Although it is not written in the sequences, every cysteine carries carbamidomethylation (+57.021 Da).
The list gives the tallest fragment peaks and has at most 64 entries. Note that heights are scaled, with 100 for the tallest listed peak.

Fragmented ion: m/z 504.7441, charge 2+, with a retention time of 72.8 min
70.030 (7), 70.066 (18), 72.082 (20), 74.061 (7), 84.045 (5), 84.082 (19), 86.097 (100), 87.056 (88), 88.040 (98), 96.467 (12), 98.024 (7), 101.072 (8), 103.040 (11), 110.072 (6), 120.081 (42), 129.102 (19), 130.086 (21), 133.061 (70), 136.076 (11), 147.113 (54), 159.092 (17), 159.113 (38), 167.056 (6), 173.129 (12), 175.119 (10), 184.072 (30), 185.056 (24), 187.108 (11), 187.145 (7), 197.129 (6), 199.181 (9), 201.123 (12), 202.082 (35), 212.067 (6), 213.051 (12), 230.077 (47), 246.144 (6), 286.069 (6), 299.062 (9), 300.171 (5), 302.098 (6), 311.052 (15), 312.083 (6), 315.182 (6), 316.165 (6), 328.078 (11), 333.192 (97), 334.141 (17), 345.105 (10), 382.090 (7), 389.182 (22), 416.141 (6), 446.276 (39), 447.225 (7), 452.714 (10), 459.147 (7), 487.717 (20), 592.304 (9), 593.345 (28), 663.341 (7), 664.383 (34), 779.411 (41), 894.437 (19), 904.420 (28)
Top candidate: NDDAFIWK
How sure: 0.99
Modified residues: none
Mass error: +2.4 ppm
Cleavages seen: 7 of 7
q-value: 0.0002
Taxon: Pristionchus pacificus
Precursor neutral mass: 1007.474 Da
Annotated peaks: 86.097 immonium L/I; 88.040 immonium D; 333.192 y2; 87.056 a1; 147.113 y1; 230.077 b2; 120.081 immonium F; 779.411 y6; 446.276 y3; 202.082 a2; 664.383 y5; 593.345 y4; 130.086 y1-NH3; 84.082 immonium K-NH3; 894.437 y7; 129.102 y1-H2O; 334.141 int(DAF); 159.092 immonium W; 213.051 b2-NH3; 328.078 b3-NH3; 345.105 b3; 447.225 int(DAFI); 416.141 b4; 316.165 y2-NH3; 212.067 b2-H2O; 302.098 int(DDA); 315.182 y2-H2O; 300.171 int(IW)

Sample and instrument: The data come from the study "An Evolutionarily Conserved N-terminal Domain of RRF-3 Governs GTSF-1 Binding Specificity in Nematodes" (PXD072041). The study covers Caenorhabditis briggsae and Pristionchus pacificus. Sample details: material: whole animals (gravid adults); genotype: wild type; treatment: IgG control (rabbit IgG); time: adult; extract: immunoprecipitation. The enzyme used for digestion was trypsin. Setup: Q Exactive Plus, HCD.